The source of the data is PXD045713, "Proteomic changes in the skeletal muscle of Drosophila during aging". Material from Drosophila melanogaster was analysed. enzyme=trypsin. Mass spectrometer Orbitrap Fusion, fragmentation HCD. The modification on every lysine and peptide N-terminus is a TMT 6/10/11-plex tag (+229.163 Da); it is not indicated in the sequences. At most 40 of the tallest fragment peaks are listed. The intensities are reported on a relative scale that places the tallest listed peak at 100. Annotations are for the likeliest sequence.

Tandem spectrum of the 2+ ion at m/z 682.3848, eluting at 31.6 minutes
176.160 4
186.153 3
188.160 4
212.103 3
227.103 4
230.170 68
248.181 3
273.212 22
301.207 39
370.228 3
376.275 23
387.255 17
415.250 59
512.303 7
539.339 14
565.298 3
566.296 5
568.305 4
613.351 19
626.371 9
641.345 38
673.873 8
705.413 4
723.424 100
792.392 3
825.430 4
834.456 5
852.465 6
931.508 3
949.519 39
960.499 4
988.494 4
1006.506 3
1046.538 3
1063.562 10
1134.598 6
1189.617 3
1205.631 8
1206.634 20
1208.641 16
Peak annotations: 376.275 y1; 539.339 y2; 626.371 y3; 723.424 y4; 852.465 y5; 949.519 y6; 1063.562 y7; 301.207 b1; 415.250 b2; 512.303 b3; 641.345 b4; 825.430 b6; 988.494 b7; 705.413 y4-H2O; 834.456 y5-H2O; 931.508 y6-H2O; 1046.538 y7-NH3; 273.212 a1; 387.255 a2; 613.351 a4; 960.499 a7; 673.873 precursor-NH3²⁺; 212.103 int(NP); 227.103 int(PE); 230.170 whole tag
Candidate peptides:
  ANPEPSYK	high, 99%
Molecular formula: C56[13C]8H100N12[15N]2O18
Matched intensity: 85%
Bond coverage: 7 of 7
Observed mass: 1362.755 Da
Order not shown by the fragments: none